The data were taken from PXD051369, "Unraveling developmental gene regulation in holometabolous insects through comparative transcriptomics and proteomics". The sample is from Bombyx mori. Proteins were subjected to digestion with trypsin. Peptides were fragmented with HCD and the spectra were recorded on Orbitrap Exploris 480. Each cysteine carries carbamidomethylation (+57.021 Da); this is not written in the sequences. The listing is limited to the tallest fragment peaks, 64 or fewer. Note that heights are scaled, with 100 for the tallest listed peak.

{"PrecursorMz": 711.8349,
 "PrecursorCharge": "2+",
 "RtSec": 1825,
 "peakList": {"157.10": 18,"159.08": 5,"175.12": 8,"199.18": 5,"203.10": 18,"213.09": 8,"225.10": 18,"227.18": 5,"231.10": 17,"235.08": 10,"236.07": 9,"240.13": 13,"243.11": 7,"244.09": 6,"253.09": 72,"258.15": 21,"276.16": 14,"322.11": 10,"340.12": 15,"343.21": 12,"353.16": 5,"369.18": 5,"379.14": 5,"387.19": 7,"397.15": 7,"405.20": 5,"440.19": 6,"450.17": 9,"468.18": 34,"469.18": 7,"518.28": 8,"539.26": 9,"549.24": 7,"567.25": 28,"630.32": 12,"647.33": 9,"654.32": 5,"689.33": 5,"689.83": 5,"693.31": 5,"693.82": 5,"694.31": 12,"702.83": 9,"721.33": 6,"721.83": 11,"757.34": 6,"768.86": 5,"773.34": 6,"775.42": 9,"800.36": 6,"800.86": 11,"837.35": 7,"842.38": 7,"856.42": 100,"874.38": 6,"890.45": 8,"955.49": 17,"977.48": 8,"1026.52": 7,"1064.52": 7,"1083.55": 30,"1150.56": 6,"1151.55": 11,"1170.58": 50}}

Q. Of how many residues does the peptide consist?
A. It contains 14 residues.

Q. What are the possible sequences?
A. DHSGAVPEGTEPAR, firm

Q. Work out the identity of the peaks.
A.
| m/z | ion |
|---|---|
| 175.12 | y1 |
| 343.21 | y3 |
| 630.32 | y6 |
| 856.42 | y8 |
| 955.49 | y9 |
| 1026.52 | y10 |
| 1083.55 | y11 |
| 1170.58 | y12 |
| 654.32 | y13 2+ |
| 253.09 | b2 |
| 340.12 | b3 |
| 397.15 | b4 |
| 468.18 | b5 |
| 567.25 | b6 |
| 322.11 | b3-H2O |
| 379.14 | b4-H2O |
| 450.17 | b5-H2O |
| 549.24 | b6-H2O |
| 225.10 | a2 |
| 440.19 | a5 |
| 539.26 | a6 |
| 702.83 | p-H2O 2+ |
| 159.08 | internal GT |
| 203.10 | internal TE-CO |
| 213.09 | internal TE-H2O |
| 231.10 | internal TE |
| 353.16 | internal HSGA |